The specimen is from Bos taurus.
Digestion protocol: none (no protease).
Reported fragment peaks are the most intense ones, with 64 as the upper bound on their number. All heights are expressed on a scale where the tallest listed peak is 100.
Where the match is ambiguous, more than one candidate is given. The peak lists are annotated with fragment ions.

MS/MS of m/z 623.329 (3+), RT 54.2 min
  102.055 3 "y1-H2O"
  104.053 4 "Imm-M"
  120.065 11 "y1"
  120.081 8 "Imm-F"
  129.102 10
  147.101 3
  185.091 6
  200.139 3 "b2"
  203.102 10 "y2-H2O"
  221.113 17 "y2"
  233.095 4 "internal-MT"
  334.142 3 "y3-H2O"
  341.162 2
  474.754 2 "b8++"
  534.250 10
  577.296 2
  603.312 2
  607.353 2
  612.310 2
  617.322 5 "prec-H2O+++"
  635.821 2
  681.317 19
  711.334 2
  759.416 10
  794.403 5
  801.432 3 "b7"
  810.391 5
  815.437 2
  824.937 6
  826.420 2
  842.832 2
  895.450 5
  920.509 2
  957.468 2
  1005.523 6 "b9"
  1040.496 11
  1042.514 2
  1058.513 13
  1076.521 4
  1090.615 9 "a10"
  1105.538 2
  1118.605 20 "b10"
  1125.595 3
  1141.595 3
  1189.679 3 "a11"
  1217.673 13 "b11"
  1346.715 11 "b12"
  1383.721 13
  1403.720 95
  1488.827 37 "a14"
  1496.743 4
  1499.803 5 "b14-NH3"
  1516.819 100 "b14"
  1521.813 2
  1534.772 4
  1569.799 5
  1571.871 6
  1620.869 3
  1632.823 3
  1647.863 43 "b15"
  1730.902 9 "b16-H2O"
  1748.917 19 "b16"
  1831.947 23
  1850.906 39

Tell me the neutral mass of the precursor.
With 1.00728 as the proton mass, (m/z − 1.00728) × 3 = 1866.965 Da.

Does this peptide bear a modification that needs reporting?
Negative.

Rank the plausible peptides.
AKVIHDHFGIVEGLMTT (0.99)